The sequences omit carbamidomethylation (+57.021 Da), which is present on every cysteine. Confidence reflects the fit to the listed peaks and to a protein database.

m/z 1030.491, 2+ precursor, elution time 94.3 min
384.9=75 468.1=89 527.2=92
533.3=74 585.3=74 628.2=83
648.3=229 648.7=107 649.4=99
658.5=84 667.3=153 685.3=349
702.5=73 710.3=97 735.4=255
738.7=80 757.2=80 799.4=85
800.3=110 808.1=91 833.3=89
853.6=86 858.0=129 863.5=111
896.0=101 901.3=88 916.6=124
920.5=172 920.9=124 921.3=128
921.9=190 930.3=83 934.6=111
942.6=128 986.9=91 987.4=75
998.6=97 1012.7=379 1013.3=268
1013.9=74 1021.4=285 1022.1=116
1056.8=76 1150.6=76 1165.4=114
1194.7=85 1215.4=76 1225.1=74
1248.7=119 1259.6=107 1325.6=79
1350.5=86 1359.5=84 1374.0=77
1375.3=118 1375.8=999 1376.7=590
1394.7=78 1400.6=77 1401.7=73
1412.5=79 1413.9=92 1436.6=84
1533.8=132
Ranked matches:
- TDYFGTPACLAQSPQLYK | near certain
Theoretical neutral mass: 2058.9721 Da
Intensity explained: 47%
Cleavages seen: 9 of 17
From protein: aspartate--tRNA ligase (AB1Y20_022768, A0AB34JH65)
Taxon: Prymnesium parvum
Precursor neutral mass: 2058.967 Da
Stretches of unproven order: T1-F4, P7-A8, P14-K18
Peak labels: y12 (1375.8) | y12 isotope (1376.7) | b6 (685.3) | precursor-H2O++ (1021.4) | b9 (1013.3) | y6 (735.4) | y5 (648.3) | b6-H2O (667.3) | y14 (1533.8) | y8-H2O (916.6) | y8 (934.6) | y7 (863.5) | b4 (527.2) | b8 (853.6) | y13++ (738.7) | b12 (1325.6) | b13 (1412.5) | b13-H2O (1394.7) | y4-H2O (533.3)

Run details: Organism(s): Prymnesium parvum. Sample conditions: strain: 12B1; material: lyophilized cell pellet; extract: tryptic peptides (urea/SDS lysate). The protease used was trypsin. The fragmentation method was CID, and the measurements were made on Orbitrap Fusion. Fragment tolerance: 0.5 m/z.